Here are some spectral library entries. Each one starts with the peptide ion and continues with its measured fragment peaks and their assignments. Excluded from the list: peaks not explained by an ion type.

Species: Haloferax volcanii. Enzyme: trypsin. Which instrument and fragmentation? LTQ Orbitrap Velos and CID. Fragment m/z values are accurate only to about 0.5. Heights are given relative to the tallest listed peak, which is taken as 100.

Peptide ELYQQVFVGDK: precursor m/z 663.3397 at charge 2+
1083.5 (36.68) y9
1007.5 (19.40) b8
920.5 (38.35) y8
890.4 (38.68) b7-H2O
792.5 (71.33) y7
743.3 (96.37) b6-H2O
565.3 (100.00) y5
548.3 (17.88) y5-NH3
542.2 (76.46) y9++
516.3 (15.68) b4-H2O
419.2 (16.27) y4 isotope
418.2 (55.65) y4
319.1 (54.80) y3
Reliability: 99%

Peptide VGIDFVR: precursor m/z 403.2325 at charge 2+
707.4 (5.85) y6 isotope
706.4 (32.35) y6
650.4 (5.69) y5 isotope
649.4 (27.08) y5
537.4 (8.78) y4 isotope
536.3 (50.05) y4
421.3 (13.45) y3
394.3 (17.90) parent-H2O++
386.2 (14.58) b4 isotope
385.2 (100.00) b4
367.2 (9.59) b4-H2O
357.2 (14.53) a4
325.2 (18.09) y5++
274.2 (5.42) y2
270.2 (6.11) b3
242.2 (2.12) a3
175.2 (10.81) y1
Reliability: 99%